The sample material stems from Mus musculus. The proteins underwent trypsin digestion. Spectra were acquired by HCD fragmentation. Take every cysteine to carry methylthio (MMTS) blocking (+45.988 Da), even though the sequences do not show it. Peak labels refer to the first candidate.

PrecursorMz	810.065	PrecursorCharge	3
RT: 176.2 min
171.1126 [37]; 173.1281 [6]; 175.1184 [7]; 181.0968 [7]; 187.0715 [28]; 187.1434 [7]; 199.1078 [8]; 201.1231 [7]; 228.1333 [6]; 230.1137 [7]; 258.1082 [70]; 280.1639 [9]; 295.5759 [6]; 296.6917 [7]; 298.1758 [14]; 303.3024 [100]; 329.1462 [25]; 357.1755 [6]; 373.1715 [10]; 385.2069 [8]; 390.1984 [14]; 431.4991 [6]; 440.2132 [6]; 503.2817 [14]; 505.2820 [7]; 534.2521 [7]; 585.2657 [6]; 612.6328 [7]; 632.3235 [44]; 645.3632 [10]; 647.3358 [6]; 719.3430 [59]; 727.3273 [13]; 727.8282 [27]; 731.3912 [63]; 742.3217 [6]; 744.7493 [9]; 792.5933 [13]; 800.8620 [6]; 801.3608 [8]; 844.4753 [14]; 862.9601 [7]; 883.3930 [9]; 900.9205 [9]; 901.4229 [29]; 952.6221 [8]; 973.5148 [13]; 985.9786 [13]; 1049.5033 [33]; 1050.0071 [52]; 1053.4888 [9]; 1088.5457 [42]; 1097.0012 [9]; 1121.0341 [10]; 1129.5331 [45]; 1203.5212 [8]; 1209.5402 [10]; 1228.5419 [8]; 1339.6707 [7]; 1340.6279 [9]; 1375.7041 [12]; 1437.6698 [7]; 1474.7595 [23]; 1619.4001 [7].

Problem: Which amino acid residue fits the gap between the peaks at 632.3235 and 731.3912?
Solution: For a gap of 99.0677, the match is valine (V), with residue mass 99.0684.

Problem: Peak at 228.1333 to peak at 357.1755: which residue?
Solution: A gap of 129.0422 fits glutamate (E), residue mass 129.0426.

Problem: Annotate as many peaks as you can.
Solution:
171.1126 b2
173.1281 internal-SL-CO
181.0968 internal-TP-H2O
187.0715 internal-GE
199.1078 internal-TP
201.1231 internal-SL
228.1333 b3
357.1755 b4
373.1715 y3-NH3
390.1984 y3
440.2132 b5-H2O
503.2817 y4
632.3235 y5
731.3912 y6
844.4753 y7
862.9601 y15++
973.5148 y8
985.9786 y17++
1053.4888 b10
1088.5457 y9
1129.5331 y20++
1209.5402 b12-H2O
1340.6279 b13
1375.7041 y12
1474.7595 y13

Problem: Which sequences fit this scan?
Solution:
* AVGETPCHLVSSLDELVELNEK (0.99)

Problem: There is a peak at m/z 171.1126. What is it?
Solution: Ion b2 is the peak at m/z 171.1126: the first 2 residues (AV), charge 1+.

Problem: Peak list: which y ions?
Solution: y3, y4, y5, y6, y7, y8, y9, y12, y13, y15, y17 and y20.

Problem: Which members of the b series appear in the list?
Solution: b2, b3, b4, b10 and b13.